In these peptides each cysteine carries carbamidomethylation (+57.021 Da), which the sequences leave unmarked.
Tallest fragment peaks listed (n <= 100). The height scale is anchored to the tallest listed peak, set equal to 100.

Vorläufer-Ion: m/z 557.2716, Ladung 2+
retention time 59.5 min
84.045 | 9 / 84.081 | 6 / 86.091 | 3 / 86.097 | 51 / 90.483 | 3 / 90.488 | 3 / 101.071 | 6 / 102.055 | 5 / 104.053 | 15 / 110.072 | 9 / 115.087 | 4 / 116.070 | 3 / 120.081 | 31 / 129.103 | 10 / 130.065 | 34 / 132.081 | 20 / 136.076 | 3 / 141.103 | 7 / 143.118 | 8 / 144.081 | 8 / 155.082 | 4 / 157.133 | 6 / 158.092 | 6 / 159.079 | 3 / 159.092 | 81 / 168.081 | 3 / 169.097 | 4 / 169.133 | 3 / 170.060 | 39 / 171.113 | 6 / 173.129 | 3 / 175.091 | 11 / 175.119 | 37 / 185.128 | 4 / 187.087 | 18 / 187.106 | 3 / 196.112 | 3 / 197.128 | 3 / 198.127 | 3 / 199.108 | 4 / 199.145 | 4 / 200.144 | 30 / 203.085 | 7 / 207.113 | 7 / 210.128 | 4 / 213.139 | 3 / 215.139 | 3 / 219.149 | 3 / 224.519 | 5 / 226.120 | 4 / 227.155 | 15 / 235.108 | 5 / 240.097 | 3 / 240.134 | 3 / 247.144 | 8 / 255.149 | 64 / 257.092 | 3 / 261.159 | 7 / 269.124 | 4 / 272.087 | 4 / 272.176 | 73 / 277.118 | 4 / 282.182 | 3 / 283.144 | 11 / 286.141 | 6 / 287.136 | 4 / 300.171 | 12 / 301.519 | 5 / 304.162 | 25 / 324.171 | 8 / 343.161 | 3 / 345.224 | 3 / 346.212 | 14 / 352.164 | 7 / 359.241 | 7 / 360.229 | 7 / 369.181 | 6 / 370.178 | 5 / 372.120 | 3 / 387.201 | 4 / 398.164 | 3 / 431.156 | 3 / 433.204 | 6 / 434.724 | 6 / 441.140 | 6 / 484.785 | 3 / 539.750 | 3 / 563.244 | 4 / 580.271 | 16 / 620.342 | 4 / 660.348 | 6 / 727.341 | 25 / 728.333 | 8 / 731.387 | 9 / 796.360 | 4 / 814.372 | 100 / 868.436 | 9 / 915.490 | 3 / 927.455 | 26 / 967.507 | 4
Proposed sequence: WLSFFEER
Confidence: 99%
Next best: none
Modified residues: none
Share of listed intensity explained: 47%
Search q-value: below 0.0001
Taxon: Streptomyces peucetius
Measured neutral mass: 1112.529 Da
Peak labels:
immonium E-H2O: 84.045
immonium L/I: 86.097
immonium E: 102.055
immonium F: 120.081
y1-NH3: 158.092
immonium W: 159.092
y1: 175.119
SF-CO internal: 207.113
SF internal: 235.108
a2: 272.176
FE internal: 277.118
y2-NH3: 287.136
b2: 300.171
y2: 304.162
b3: 387.201
y3: 433.204
y4-NH3: 563.244
y4: 580.271
y5: 727.341
y6-H2O: 796.360
y6: 814.372
y7: 927.455

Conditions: Origin (species): Streptomyces peucetius subsp. caesius. Proteins were proteolysed with trypsin. The instrument in this experiment was Q Exactive HF; ions were fragmented by HCD.